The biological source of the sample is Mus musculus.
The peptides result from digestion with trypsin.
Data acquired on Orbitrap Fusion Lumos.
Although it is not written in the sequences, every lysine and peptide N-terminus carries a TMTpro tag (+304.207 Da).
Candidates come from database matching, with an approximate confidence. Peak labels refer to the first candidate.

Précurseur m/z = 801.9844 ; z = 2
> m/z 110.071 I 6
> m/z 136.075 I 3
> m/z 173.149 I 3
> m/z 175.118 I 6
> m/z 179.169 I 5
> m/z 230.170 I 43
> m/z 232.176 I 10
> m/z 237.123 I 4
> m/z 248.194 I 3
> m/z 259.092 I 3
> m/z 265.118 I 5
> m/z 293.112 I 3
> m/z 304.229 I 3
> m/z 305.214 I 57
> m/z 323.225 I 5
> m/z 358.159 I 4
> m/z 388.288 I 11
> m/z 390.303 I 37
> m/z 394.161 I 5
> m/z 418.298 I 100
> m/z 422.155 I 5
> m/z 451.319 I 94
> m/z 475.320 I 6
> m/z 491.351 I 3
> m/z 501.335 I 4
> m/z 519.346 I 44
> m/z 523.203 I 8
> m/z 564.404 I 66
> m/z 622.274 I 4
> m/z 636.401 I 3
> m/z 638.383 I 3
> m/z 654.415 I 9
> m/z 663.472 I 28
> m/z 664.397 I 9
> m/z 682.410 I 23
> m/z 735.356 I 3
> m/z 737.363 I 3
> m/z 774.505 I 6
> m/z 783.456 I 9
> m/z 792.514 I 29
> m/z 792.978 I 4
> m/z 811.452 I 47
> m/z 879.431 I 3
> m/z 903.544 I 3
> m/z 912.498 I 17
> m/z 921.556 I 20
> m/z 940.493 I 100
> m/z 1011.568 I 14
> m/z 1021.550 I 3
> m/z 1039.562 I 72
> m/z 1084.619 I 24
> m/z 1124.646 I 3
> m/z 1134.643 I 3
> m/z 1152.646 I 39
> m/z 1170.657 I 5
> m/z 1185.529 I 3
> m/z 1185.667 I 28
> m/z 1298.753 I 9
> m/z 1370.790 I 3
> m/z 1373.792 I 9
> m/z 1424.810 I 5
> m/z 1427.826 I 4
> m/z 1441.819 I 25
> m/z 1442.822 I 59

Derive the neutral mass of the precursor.
With 1.00728 as the proton mass, (m/z − 1.00728) × 2 = 1601.954 Da.

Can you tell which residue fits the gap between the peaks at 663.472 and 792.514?
The peaks are 129.042 apart, matching glutamate (E) with residue mass 129.043.

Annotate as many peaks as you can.
940.49 is b5, 418.30 is b1, 451.32 is y1, 1039.56 is b6, 564.40 is y2, 305.21 is whole tag, 811.45 is b4, 519.35 is b2, 1152.65 is b7, 390.30 is a1, 792.51 is y4, 1185.67 is y7, 663.47 is y3, 1084.62 is y6, 682.41 is b3, 921.56 is y5, 912.50 is a5, 1011.57 is a6, 783.46 is a4, 654.42 is a3, 664.40 is b3-H2O, 523.20 is internal TYEE, 774.51 is y4-H2O, 265.12 is internal TY, 394.16 is internal TYE, 422.16 is internal YEE, 501.34 is b2-H2O, 792.98 is precursor-H2O 2+, 358.16 is internal EEV, 237.12 is internal TY-CO, 903.54 is y5-H2O, 136.08 is immonium Y, 491.35 is a2, 1124.65 is a7, 1021.55 is b6-H2O, 259.09 is internal EE, 293.11 is internal YE, 1134.64 is b7-H2O

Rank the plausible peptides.
LTYEEVLK (almost certain)

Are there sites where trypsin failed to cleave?
There are none.